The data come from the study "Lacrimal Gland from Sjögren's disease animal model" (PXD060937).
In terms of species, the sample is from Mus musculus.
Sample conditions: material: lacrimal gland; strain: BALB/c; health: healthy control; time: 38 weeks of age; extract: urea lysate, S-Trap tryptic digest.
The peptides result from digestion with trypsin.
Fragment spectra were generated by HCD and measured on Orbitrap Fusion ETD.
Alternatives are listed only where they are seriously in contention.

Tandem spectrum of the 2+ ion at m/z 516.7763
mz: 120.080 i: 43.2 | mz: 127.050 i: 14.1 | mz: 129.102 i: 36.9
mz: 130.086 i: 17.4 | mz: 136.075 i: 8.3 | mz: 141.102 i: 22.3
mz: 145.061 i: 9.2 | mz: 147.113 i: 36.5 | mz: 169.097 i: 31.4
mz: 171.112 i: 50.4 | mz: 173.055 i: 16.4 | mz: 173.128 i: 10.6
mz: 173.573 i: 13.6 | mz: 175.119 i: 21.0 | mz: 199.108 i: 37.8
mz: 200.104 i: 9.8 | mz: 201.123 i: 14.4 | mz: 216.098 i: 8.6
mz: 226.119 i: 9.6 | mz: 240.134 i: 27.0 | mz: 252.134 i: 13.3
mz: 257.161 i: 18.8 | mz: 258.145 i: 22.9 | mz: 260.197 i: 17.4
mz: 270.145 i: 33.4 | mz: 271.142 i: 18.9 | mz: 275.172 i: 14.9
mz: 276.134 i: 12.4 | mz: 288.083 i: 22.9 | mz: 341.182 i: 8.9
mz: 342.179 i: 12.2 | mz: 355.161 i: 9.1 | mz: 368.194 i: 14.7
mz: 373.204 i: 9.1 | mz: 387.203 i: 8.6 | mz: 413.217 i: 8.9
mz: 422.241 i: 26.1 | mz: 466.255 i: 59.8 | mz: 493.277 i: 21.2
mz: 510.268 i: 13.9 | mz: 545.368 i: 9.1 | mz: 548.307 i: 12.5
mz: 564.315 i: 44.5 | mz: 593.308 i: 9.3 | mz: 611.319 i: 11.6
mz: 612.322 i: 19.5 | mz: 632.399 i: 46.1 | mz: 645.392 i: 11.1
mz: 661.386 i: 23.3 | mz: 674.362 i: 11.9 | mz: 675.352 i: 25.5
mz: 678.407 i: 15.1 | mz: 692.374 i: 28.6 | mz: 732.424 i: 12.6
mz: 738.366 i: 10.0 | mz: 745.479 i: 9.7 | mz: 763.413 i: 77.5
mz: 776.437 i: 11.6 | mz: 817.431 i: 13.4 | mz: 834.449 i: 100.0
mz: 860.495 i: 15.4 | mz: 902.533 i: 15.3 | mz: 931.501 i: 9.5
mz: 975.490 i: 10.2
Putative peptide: TPAAQAAFQK
Probability: 0.99
Runners-up: nothing close
PTMs: none
Theoretical neutral mass: 1031.5400 Da
Precursor mass error: -1.9 ppm
Share of listed intensity explained: 67%
Cleavages seen: 9 of 9
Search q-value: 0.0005
Cleavage: one end was not made by the enzyme
Ion assignments: 834.45 = y8 | 763.41 = y7 | 466.26 = y9++ | 171.11 = a2 | 564.32 = y5 | 120.08 = F immonium | 199.11 = b2 | 129.10 = y1-H2O | 147.11 = y1 | 270.15 = b3 | 169.10 = int PA | 692.37 = y6 | 240.13 = int PAA | 422.24 = y3 | 675.35 = y6-NH3 | 258.15 = y2-NH3 | 141.10 = int PA-CO | 493.28 = y4 | 271.14 = int AAQ | 257.16 = y2-H2O | 130.09 = y1-NH3 | 275.17 = y2 | 368.19 = int PAAQ | 510.27 = int PAAQAA | 252.13 = b3-H2O | 276.13 = int FQ | 342.18 = int AAQA | 611.32 = b7 | 200.10 = int AQ | 931.50 = y9 | 593.31 = b7-H2O | 341.18 = b4